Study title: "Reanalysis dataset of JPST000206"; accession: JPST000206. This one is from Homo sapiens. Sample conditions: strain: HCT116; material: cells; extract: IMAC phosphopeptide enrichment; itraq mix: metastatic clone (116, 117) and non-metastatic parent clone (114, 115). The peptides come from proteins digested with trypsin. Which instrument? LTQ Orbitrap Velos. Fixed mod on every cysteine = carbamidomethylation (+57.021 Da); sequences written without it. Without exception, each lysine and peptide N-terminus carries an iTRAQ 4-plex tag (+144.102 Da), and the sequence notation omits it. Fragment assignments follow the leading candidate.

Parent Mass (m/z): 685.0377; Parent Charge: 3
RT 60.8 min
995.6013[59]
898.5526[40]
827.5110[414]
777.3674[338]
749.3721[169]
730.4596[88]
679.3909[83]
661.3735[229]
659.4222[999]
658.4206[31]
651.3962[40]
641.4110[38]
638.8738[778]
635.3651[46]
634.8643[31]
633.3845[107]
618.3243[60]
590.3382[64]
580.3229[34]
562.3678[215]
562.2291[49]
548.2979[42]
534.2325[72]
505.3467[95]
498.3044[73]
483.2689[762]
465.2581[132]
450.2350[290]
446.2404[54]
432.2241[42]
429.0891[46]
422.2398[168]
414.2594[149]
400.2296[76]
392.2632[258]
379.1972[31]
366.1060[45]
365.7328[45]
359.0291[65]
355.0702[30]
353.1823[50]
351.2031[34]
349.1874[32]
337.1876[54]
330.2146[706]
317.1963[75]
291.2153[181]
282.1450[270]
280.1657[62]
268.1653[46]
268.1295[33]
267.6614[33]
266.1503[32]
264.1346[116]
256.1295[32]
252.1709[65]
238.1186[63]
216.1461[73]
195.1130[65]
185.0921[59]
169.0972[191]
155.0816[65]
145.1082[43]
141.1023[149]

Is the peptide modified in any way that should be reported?
Yes, the peptide has phosphorylation on T4.

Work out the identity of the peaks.
y5 = 659.4222; y12++ = 638.8738; b4-H3PO4 = 483.2689; y5++ = 330.2146; y7 = 827.5110; b6 = 777.3674; int PPSPA = 450.2350; int PPS = 282.1450; y2 = 392.2632; y4 = 562.3678; int PA = 169.0972; y1 = 291.2153; a6 = 749.3721; y7++ = 414.2594; int PA-CO = 141.1023; int PPS-H2O = 264.1346; y3 = 505.3467; y6 = 730.4596; b6-H3PO4 = 679.3909; b3 = 400.2296; b1 = 216.1461; y9++ = 498.3044; int PP = 195.1130; int PG = 155.0816; int SPA-H2O = 238.1186; y9 = 995.6013; int PS = 185.0921; int PAPA = 337.1876; int PSPA = 353.1823; int PST[+79.9663]PV = 562.2291; int PGL = 268.1653; int PST[+79.9663] = 366.1060; y6++ = 365.7328; tag ion = 145.1082; y8 = 898.5526; y5-H2O = 641.4110; b5-H3PO4 = 580.3229; int SPA = 256.1295; int PAP = 266.1503; int PPSP = 379.1972

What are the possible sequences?
APST[+79.9663]PVPPSPAPAPGLTK
Match probability: 98%

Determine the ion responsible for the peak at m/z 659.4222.
The signal at m/z 659.4222 is annotated y5: the last 5 residues (PGLTK), charge 1+.